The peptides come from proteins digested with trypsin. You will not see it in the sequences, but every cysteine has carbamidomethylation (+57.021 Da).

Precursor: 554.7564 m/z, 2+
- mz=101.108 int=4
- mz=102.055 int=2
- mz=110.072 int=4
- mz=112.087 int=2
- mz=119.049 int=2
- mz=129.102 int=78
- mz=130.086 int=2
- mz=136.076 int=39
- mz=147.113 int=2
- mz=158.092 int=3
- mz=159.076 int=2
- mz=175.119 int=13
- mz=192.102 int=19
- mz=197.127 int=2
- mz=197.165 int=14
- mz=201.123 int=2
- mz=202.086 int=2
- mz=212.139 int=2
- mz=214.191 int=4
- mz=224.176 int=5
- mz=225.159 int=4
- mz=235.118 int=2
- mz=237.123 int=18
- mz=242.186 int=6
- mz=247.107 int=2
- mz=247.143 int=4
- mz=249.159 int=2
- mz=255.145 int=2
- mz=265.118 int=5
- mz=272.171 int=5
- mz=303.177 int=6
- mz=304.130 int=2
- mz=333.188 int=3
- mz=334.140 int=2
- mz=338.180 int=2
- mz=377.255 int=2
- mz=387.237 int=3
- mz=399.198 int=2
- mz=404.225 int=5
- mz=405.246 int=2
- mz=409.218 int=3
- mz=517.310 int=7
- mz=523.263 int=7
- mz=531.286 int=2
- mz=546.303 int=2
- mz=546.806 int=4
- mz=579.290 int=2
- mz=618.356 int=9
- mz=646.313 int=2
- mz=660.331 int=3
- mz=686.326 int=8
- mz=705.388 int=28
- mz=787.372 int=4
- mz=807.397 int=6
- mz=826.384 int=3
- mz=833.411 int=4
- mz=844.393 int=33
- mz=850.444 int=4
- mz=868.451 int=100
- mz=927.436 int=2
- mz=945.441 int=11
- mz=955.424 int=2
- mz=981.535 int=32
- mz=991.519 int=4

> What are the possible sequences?
YTGTYNAYR
Match confidence: 99%
Close rivals: none found

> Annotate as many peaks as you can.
{"112.09": "imm(R-NH3)", "136.08": "imm(Y)", "158.09": "y1-NH3", "175.12": "y1", "237.12": "a2", "247.11": "b2-H2O", "265.12": "b2", "304.13": "b3-H2O", "338.18": "y2", "409.22": "y3", "523.26": "y4", "686.33": "y5", "787.37": "y6", "826.38": "y7-H2O", "844.39": "y7", "927.44": "y8-H2O", "945.44": "y8"}
Probably mixed in: KIYSTLAGTR, charge 2, m/z 555.32; its peaks: b2 242.19, y3 333.19, y4 404.23, b3 405.25, y5 517.31, y6 618.36, y7 705.39, y8 868.45, y9 981.54